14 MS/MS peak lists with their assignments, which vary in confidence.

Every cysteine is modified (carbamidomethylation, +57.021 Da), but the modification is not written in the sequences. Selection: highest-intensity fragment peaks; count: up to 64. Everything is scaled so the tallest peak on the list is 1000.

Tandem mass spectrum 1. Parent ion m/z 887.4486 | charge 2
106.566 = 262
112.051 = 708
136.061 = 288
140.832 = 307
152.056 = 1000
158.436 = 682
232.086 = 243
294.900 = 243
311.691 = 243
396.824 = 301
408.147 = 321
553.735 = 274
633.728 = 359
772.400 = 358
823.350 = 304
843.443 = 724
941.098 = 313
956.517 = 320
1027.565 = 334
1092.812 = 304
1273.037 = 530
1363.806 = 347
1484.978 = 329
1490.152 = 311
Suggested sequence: FLDADGQALAANGGNLAR, probability 60%
Ions assigned: 772.40 [y8] | 843.44 [y9] | 956.52 [y10] | 1027.57 [y11]

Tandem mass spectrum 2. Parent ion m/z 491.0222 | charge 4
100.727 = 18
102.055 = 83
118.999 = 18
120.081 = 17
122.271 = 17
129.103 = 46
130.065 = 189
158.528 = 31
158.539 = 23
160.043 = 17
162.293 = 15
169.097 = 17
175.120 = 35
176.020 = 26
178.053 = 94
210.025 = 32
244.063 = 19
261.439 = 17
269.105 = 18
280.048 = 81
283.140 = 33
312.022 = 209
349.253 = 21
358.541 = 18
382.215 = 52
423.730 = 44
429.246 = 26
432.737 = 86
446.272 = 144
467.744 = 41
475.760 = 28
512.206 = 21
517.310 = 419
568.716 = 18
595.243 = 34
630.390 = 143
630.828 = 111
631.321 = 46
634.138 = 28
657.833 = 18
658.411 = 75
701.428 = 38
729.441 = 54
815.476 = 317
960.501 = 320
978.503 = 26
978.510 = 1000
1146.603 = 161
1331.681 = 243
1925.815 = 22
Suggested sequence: HRDLLGATNPANALAGTLR, probability 99%
Mods: none
Cleavages seen: 9 of 18
Protein match: Nucleoside diphosphate kinase (ndk, P0A764)
Position in protein: 86-104
Ions assigned: 169.10 [internal-PA] | 175.12 [y1] | 283.14 [internal-NPA] | 382.22 [b7^2] | 423.73 [b8-18^2] | 429.25 [y4-17] | 432.74 [b8^2] | 446.27 [y4] | 517.31 [y5] | 630.39 [y6] | 630.83 [b12^2] | 657.83 [b13-17^2] | 701.43 [y7] | 815.48 [y8] | 960.50 [b9-18] | 978.51 [b9] | 1146.60 [b11] | 1331.68 [b13]

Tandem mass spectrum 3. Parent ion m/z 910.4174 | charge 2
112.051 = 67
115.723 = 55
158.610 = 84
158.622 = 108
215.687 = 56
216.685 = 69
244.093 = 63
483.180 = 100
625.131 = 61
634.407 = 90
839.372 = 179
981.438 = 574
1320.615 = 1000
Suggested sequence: AAENNPELAAFIDECR, probability 60%
Ions assigned: 244.09 [internal-EN] | 483.18 [b5-17] | 839.37 [y6] | 981.44 [y8] | 1320.62 [y11]

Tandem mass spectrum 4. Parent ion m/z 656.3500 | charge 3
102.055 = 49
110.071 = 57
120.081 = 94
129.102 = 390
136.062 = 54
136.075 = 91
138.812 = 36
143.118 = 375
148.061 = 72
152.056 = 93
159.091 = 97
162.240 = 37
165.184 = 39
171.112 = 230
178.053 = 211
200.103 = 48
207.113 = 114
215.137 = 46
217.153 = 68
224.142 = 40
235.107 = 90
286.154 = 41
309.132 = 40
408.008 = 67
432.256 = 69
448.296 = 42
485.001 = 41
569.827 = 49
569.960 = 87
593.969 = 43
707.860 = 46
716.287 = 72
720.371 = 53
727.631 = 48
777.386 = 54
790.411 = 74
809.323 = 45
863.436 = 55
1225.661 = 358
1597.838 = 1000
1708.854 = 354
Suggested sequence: GLAQGTDVSFGSFGLKAVGR, probability 90%
Mods: none
Cleavages seen: 5 of 19
Protein match: Large ribosomal subunit protein uL16 (rplP, P0ADY9)
Position in protein: 19-38
Ions assigned: 120.08 [imm(F)] | 143.12 [a2] | 171.11 [b2] | 200.10 [internal-AQ] | 207.11 [internal-SF-28] | 224.14 [b3-18] | 235.11 [internal-SF] | 569.83 [y11^2] | 790.41 [y16-18^2] | 863.44 [y17^2] | 1225.66 [y12] | 1597.84 [y16] | 1708.85 [y17-17]

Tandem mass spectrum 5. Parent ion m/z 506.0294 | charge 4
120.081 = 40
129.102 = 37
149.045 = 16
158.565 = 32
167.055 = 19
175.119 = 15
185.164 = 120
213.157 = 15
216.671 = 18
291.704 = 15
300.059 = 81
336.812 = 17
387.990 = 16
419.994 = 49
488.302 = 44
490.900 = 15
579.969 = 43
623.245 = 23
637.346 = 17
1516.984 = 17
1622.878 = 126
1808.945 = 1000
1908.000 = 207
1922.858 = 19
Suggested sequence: LVADSITSQLERRVMFR, probability 90%
Mods: none
Cleavages seen: 5 of 16
Protein match: Small ribosomal subunit protein uS3 (rpsC, P0A7V5)
Position in protein: 115-131
Ions assigned: 120.08 [imm(F)] | 175.12 [y1] | 185.16 [a2] | 213.16 [b2] | 579.97 [y14^3] | 1622.88 [y13] | 1808.95 [y15] | 1908.00 [y16]

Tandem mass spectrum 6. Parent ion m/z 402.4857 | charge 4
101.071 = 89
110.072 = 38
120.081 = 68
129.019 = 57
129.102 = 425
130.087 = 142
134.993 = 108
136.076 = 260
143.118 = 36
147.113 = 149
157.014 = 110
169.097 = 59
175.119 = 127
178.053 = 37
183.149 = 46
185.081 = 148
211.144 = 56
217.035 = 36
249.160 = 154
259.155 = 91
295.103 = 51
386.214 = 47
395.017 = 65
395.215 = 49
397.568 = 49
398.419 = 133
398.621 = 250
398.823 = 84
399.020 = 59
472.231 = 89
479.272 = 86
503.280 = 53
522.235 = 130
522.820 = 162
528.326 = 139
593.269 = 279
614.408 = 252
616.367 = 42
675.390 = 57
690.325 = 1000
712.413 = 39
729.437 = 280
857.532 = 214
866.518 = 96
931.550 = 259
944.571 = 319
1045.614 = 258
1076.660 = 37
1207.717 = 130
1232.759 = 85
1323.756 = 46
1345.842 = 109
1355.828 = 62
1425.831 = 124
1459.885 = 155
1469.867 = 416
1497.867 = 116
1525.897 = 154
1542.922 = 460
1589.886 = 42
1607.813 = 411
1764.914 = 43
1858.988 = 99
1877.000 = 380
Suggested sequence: M[+15.9949]NIRPLHDRVIVK, probability 90%
Mods: oxidation on M1
Cleavages seen: 6 of 12
Protein match: Co-chaperonin GroES (groES, P0A6G1)
Position in protein: 1-13
Ions assigned: 110.07 [imm(H)] | 129.10 [y1-18] | 130.09 [y1-17] | 147.11 [y1] | 866.52 [y7] | 1076.66 [y9] | 1232.76 [y10] | 1345.84 [y11] | 1459.89 [y12]

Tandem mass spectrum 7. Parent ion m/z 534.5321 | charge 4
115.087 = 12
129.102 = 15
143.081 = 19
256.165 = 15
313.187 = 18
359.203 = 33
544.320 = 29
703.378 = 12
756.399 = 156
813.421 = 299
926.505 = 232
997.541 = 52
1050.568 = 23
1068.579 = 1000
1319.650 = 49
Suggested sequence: TKIVCTIGPKTESEEMLAK, probability 60%
Ions assigned: 129.10 [y1-18] | 703.38 [b6] | 1319.65 [y12]

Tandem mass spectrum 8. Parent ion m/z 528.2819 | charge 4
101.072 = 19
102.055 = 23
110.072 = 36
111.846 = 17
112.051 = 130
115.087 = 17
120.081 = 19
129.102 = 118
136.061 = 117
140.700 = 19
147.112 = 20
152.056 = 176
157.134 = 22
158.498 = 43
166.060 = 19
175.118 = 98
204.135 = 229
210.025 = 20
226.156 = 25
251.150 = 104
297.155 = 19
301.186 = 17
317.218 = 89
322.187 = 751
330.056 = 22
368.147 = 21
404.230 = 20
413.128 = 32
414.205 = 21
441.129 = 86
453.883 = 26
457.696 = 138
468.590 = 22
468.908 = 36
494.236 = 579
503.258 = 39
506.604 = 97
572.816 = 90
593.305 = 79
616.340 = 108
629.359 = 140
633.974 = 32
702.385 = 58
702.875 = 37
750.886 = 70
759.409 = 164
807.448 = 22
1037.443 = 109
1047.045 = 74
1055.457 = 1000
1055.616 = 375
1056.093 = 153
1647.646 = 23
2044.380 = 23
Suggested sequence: LHNKISNPKIEENVGDFR, probability 90%
Mods: none
Cleavages seen: 7 of 17
Protein match: Prophage bactoprenol glucosyl transferase homolog (yfdH, P77293)
Position in protein: 140-157
Ions assigned: 102.06 [imm(E)] | 110.07 [imm(H)] | 120.08 [imm(F)] | 175.12 [y1] | 251.15 [b2] | 297.16 [y5^2] | 322.19 [y2] | 404.23 [b7^2] | 468.59 [b12^3] | 494.24 [y4] | 506.60 [b13^3] | 593.31 [y5] | 629.36 [b11-17^2] | 702.39 [b12^2] | 750.89 [b13-17^2] | 759.41 [b13^2] | 807.45 [b7]

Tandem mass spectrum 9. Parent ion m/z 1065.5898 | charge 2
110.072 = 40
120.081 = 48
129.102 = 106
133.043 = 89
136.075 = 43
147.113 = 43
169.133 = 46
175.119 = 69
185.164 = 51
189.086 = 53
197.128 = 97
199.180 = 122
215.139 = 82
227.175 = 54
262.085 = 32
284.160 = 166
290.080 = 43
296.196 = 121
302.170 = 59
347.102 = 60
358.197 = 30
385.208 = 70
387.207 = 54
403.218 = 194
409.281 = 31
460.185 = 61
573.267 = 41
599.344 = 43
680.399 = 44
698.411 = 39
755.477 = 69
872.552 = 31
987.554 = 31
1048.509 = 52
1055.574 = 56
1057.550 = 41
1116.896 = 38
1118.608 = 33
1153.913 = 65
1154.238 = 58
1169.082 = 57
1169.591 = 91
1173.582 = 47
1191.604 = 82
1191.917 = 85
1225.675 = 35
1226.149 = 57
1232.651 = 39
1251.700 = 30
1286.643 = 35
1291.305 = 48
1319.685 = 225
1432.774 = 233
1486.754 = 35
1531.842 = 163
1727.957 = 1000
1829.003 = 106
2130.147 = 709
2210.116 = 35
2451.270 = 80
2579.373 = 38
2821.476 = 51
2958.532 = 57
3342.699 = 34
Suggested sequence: STLTPVVISNMDEIKELIK, probability 99%
Mods: none
Cleavages seen: 10 of 18
Protein match: PTS system glucose-specific EIIA component (crr, P69783)
Position in protein: 134-152
Ions assigned: 129.10 [y1-18] | 147.11 [y1] | 169.13 [internal-PV-28] | 189.09 [b2] | 197.13 [internal-PV] | 199.18 [internal-LI-28] | 215.14 [internal-TL] | 227.18 [internal-LI] | 284.16 [b3-18] | 296.20 [internal-PVV] | 302.17 [b3] | 385.21 [b4-18] | 403.22 [b4] | 409.28 [internal-PVVI] | 599.34 [b6] | 680.40 [b7-18] | 698.41 [b7] | 872.55 [y7] | 1118.61 [y9] | 1232.65 [y10] | 1319.69 [y11] | 1432.77 [y12] | 1531.84 [y13] | 1727.96 [y15] | 1829.00 [y16]

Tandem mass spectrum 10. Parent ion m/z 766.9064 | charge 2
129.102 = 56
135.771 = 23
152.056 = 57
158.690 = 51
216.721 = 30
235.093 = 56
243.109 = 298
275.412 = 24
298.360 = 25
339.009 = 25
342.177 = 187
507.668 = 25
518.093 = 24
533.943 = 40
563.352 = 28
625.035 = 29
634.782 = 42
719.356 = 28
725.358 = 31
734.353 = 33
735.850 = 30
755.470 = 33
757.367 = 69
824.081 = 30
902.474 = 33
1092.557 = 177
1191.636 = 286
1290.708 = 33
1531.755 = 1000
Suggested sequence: NQVVGTINFQLDGK, probability 60%
Ions assigned: 129.10 [y1-18] | 243.11 [b2] | 342.18 [b3] | 1092.56 [y10] | 1191.64 [y11] | 1290.71 [y12]

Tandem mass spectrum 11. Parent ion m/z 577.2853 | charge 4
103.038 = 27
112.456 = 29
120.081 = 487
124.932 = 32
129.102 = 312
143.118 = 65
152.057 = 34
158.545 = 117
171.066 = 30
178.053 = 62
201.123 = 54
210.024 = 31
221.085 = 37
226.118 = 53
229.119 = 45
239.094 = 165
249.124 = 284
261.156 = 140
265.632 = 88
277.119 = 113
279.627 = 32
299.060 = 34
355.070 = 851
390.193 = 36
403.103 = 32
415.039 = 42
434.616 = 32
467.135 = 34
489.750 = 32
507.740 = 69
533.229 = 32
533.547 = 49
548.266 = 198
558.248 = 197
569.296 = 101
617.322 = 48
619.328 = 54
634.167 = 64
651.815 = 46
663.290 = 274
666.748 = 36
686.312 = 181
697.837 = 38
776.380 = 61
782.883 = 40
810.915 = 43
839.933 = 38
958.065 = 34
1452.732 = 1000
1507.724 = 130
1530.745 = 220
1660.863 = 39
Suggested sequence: DAKDQAGIDKIM[+15.9949]IDLDGTENK, probability 90%
Mods: oxidation on M12
Cleavages seen: 9 of 20
Protein match: Enolase (eno, P0A6Q1)
Position in protein: 83-103
Ions assigned: 129.10 [y1-18] | 261.16 [y2] | 265.63 [y5-18^2] | 279.63 [b5^2] | 390.19 [y3] | 548.27 [y5] | 558.25 [b5] | 569.30 [b11-18^2] | 651.82 [b12^2] | 663.29 [y6] | 686.31 [b7] | 776.38 [y7] | 810.92 [y14^2] | 1507.72 [y13] | 1530.75 [b14]

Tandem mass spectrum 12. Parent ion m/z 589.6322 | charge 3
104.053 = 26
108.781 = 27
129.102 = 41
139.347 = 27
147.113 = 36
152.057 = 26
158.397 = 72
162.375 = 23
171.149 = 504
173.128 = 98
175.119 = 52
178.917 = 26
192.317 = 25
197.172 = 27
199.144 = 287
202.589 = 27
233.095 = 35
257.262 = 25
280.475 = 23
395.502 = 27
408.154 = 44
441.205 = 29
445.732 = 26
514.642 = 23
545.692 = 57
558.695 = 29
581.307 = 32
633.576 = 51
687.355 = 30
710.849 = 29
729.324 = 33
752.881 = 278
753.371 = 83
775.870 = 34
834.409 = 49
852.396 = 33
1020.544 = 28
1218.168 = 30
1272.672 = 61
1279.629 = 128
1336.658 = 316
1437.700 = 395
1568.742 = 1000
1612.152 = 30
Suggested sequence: VVMTGPSKDNTPM[+15.9949]FVK, probability 90%
Mods: oxidation on M13
Cleavages seen: 6 of 15
Protein match: Glyceraldehyde-3-phosphate dehydrogenase A (gapA, P0A9B4)
Position in protein: 117-132
Ions assigned: 104.05 [imm(M)] | 129.10 [y1-18] | 147.11 [y1] | 171.15 [a2] | 199.14 [b2] | 233.10 [internal-MT] | 710.85 [y13-17^2] | 775.87 [y14-18^2] | 834.41 [y15^2] | 1279.63 [y11] | 1336.66 [y12] | 1437.70 [y13] | 1568.74 [y14]

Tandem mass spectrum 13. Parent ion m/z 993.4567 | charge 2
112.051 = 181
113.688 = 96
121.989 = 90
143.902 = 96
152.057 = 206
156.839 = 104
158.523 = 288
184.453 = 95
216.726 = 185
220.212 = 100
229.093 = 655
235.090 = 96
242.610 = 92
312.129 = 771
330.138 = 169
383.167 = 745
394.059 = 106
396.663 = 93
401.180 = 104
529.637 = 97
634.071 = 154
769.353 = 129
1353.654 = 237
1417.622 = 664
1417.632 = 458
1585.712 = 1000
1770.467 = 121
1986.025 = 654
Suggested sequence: NNTAPAPWTYDNIAYM[+15.9949]K, probability 90%
Mods: oxidation on M16
Cleavages seen: 4 of 16
Protein match: Leucine--tRNA ligase (leuS, Q8XBN8)
Position in protein: 93-109
Ions assigned: 229.09 [b2] | 312.13 [b3-18] | 330.14 [b3] | 383.17 [b4-18] | 401.18 [b4] | 1417.63 [y11] | 1585.71 [y13]

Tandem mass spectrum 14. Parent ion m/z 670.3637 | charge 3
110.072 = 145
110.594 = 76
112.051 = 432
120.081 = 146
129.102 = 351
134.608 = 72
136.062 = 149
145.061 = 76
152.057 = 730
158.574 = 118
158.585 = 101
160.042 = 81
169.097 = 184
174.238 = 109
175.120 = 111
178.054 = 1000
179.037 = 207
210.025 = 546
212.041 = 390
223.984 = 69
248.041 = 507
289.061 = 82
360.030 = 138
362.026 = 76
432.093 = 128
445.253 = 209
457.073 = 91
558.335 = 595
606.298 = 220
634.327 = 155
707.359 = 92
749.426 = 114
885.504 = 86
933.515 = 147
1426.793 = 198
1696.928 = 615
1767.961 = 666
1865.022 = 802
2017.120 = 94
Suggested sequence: GSPAAQAGLQKDDVIIGVNR, probability 90%
Mods: none
Cleavages seen: 9 of 19
Protein match: Periplasmic pH-dependent serine endoprotease DegQ (degQ, P39099)
Position in protein: 400-419
Ions assigned: 145.06 [b2] | 175.12 [y1] | 445.25 [y4] | 558.34 [y5] | 749.43 [y14^2] | 885.50 [y8] | 1426.79 [y13] | 1696.93 [y16] | 1767.96 [y17] | 1865.02 [y18]

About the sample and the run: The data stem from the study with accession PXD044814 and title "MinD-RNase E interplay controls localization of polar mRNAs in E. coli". The sample was sourced from Escherichia coli. Cleaved with trypsin. Which instrument? Q Exactive Plus. Processing: isotope clusters collapsed and converted to charge 1; other peaks left as measured.